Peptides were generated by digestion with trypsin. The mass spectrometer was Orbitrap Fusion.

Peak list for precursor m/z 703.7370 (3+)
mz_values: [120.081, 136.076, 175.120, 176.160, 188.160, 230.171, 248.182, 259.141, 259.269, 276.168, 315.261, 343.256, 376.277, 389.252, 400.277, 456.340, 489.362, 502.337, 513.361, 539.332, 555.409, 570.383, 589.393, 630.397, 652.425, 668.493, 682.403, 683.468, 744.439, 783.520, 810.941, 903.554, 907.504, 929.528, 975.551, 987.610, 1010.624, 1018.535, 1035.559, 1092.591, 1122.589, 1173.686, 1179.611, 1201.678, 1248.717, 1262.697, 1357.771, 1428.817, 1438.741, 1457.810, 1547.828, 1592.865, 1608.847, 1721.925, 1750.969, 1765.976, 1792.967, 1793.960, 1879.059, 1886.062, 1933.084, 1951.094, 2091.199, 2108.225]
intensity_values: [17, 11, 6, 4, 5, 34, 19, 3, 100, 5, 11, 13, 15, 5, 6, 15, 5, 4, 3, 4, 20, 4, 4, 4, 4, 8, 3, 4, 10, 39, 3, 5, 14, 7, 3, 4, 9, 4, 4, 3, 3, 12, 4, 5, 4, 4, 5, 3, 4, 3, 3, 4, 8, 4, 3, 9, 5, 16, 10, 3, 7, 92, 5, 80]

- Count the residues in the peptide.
  Its length is 16 residues.

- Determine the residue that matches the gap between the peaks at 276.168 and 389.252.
  Gap of 113.084 observed, consistent with residue mass 113.084 for leucine or isoleucine (L/I).

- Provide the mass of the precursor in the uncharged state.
  With 1.00728 as the proton mass, (m/z − 1.00728) × 3 = 2108.189 Da.

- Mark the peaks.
  783.520: b5, 230.171: cleaved tag, 555.409: b3, 120.081: immonium F, 456.340: b2, 907.504: y7, 343.256: b1, 136.076: immonium Y, 315.261: a1, 744.439: y6, 668.493: b4, 175.120: y1, 276.168: y2, 389.252: y3, 630.397: y5, 502.337: y4, 1035.559: y8, 1179.611: y10, 1018.535: y8-17, 987.610: b7, 1122.589: y9, 259.141: y2-17

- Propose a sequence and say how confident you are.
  {"(tmt)-ILVLDFGSQYNQLITR": 0.99}